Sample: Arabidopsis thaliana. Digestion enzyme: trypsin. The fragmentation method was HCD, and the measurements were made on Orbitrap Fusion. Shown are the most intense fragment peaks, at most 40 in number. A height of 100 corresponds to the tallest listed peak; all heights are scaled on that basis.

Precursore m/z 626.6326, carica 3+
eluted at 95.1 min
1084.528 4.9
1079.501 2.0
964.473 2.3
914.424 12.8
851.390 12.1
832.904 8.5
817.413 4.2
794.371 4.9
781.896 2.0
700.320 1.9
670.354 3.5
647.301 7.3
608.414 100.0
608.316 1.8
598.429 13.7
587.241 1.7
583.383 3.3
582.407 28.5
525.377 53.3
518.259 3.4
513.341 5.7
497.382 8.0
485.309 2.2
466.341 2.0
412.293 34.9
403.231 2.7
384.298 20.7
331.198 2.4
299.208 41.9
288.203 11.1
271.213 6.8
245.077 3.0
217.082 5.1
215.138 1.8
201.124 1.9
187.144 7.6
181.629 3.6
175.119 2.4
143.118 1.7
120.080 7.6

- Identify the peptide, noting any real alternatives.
  DEADRLVDLGFEDDIR
ID confidence: secure, 99%

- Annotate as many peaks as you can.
  120.080 immonium F, 175.119 y1, 217.082 a2, 245.077 b2, 288.203 y2, 403.231 y3, 518.259 y4, 587.241 b5, 647.301 y5, 700.320 b6, 781.896 y13++, 794.371 y6, 817.413 y14++, 851.390 y7, 914.424 b8, 964.473 y8, 1079.501 y9, 1084.528 b10

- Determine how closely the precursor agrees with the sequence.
  Calculated m/z: 626.6340; error: -2.3 ppm.